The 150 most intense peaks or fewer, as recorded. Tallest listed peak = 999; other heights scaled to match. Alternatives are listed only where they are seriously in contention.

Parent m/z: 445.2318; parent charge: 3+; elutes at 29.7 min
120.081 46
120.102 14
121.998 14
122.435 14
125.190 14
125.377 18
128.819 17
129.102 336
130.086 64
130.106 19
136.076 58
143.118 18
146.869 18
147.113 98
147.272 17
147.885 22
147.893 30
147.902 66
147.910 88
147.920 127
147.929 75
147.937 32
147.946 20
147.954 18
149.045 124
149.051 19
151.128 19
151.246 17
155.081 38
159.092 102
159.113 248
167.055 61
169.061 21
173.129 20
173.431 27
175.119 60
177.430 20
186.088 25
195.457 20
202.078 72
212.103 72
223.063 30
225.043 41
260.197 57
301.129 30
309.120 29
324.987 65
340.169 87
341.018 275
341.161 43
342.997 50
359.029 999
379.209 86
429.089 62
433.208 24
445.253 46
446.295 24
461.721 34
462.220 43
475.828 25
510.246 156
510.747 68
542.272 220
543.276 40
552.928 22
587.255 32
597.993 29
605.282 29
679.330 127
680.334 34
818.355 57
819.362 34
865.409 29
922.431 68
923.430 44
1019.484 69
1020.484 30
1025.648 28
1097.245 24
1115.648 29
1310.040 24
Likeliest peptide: SVKPGWHYFGR
Estimated confidence: 0.99
Chemical formula: C64H88N18O14 | Intensity explained: 31% | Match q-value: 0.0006 | Neutral mass: 1332.674 Da
Fragment annotation: 120.081 -> immonium F, 136.076 -> immonium Y, 159.092 -> immonium W, 159.113 -> a2, 175.119 -> y1, 340.169 -> y5++, 341.161 -> internal PGW, 379.209 -> y3, 433.208 -> y6++, 461.721 -> y7++, 510.246 -> y8++, 510.747 -> y8++ M+1, 542.272 -> y4, 543.276 -> y4 M+1, 679.330 -> y5, 680.334 -> y5 M+1, 865.409 -> y6, 922.431 -> y7, 923.430 -> y7 M+1, 1019.484 -> y8, 1020.484 -> y8 M+1

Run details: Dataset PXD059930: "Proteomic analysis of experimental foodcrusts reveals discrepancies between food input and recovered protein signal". Enzyme: trypsin. The fragmentation method was HCD, and the measurements were made on Orbitrap Fusion.